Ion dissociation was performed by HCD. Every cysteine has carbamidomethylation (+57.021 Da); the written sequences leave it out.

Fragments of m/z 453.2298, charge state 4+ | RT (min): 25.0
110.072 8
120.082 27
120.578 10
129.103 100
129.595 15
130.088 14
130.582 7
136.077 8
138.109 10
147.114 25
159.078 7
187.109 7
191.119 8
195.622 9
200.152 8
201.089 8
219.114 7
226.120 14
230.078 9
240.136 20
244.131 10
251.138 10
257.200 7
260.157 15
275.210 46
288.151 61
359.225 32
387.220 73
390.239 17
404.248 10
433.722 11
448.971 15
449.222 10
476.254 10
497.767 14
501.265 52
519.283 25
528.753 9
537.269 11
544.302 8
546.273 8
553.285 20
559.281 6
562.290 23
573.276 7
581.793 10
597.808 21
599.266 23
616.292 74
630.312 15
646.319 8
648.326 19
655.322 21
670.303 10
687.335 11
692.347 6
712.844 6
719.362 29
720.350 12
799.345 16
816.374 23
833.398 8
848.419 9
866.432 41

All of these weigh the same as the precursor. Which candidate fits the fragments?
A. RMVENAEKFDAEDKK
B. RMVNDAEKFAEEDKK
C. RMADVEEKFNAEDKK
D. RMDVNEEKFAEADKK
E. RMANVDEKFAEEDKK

Answer: B

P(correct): 99%
Peak identities: y1 147.114 | y2 275.210 | y2++ 138.109 | y3 390.239 | y3++ 195.622 | y4 519.283 | y5 648.326 | y6 719.362 | y7 866.432 | y7++ 433.722 | y8++ 497.767 | y9++ 562.290 | y10++ 597.808 | y11++ 655.322 | b2 288.151 | b3 387.220 | b4 501.265 | b4++ 251.138 | b5 616.292 | b6 687.335 | b7 816.374 | b9++ 546.273 | b10++ 581.793 | b11++ 646.319 | y1-H2O 129.103 | y1-NH3 130.088 | y2-H2O 257.200 | y2-NH3++ 129.595 | y3-NH3++ 187.109 | y5-H2O 630.312 | y7-H2O 848.419 | y9-H2O++ 553.285 | b5-NH3 599.266 | b6-NH3 670.303 | b7-NH3 799.345 | b9-H2O++ 537.269 | b10-NH3++ 573.276 | a2 260.157 | a3 359.225 | parent-NH3++++ 448.971 | int(FA-CO) 191.119 | int(AE) 201.089 | int(FA) 219.114 | int(ND) 230.078 | int(DK) 244.131 | int(AEKF) 476.254 | F immonium 120.082 | parent-NH3++++ isotope 449.222